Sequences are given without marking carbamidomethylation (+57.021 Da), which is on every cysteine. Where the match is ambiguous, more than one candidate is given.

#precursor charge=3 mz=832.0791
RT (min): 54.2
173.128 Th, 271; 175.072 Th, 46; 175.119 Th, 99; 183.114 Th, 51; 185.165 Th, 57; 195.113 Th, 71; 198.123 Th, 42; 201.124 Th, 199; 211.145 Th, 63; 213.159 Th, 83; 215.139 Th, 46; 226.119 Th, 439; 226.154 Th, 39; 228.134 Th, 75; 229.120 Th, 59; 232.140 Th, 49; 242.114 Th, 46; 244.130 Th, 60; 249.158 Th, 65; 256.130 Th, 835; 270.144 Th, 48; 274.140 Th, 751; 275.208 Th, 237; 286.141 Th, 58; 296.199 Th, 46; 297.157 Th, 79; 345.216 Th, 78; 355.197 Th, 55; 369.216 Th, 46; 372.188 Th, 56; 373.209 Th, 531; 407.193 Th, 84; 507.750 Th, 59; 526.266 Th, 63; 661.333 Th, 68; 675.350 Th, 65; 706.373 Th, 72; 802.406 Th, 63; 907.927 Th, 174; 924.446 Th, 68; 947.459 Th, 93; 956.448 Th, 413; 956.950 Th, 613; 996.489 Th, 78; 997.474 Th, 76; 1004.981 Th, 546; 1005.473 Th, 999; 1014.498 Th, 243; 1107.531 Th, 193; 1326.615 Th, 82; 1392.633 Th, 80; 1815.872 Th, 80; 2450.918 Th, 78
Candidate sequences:
* SSVVIPPPDYLECLSMGATSDKK | highly likely
Mods: only the fixed ones | Calculated mass: 2493.2131 Da | Share of listed intensity explained: 61% | Backbone bonds with an ion: 10 of 22 | Protein's organism: Mus musculus | Order taken from the database: P8-L11, E12-L14, S15-M16, G17-D21
Explained peaks: internal-LS-28 173.128 | b2 175.072 | internal-LS-18 183.114 | internal-VI-28 185.165 | internal-PP 195.113 | internal-LS 201.124 | internal-IP 211.145 | internal-VI 213.159 | internal-DK 244.130 | b3-18 256.130 | b3 274.140 | y2 275.208 | a4 345.216 | b4-18 355.197 | b4 373.209 | internal-PPPD 407.193 | y7 706.373 | y16(2+) 907.927 | y9 924.446 | y17(2+) 956.448 | y17(2+) isotope 956.950 | y18(2+) 1004.981 | y12 1326.615

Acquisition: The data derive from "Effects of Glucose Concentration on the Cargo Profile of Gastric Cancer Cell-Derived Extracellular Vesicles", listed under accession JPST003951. The material is from Mus musculus. Recorded for this sample: strain: GAN-KP gastric cancer cells; material: extracellular vesicles from conditioned medium. Digestion enzyme: trypsin. Instrument: Q Exactive.